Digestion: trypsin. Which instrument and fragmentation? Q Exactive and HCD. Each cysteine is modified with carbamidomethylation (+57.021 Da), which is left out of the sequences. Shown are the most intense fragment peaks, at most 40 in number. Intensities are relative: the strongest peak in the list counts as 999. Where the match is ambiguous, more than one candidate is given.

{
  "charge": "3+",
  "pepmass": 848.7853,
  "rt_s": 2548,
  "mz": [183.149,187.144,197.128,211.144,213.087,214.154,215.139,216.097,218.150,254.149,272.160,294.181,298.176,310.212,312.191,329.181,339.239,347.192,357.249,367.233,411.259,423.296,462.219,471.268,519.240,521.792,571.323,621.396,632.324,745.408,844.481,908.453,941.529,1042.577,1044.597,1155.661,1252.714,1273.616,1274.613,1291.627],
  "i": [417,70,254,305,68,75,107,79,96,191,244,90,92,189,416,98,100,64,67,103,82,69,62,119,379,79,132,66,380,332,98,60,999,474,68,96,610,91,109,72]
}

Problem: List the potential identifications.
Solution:
#1 LGTLGFNTGNSETPITPVIIGDEAK (0.90)

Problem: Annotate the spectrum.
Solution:
y2 218.150
y3 347.192
y4 462.219
y5 519.240
y6 632.324
y7 745.408
y8 844.481
y9 941.529
y9²⁺ 471.268
y10 1042.577
y10²⁺ 521.792
y11 1155.661
y12 1252.714
b3 272.160
y3-H2O 329.181
b3-H2O 254.149
b4-H2O 367.233
b6-H2O 571.323
int PI-CO 183.149
int TL-CO 187.144
int PV 197.128
int PI 211.144
int TL 215.139
int NT 216.097
int TPI-H2O 294.181
int TPV 298.176
int PVI 310.212
int TPI 312.191
int ITPV 411.259
int PVII 423.296
int PITPVI 621.396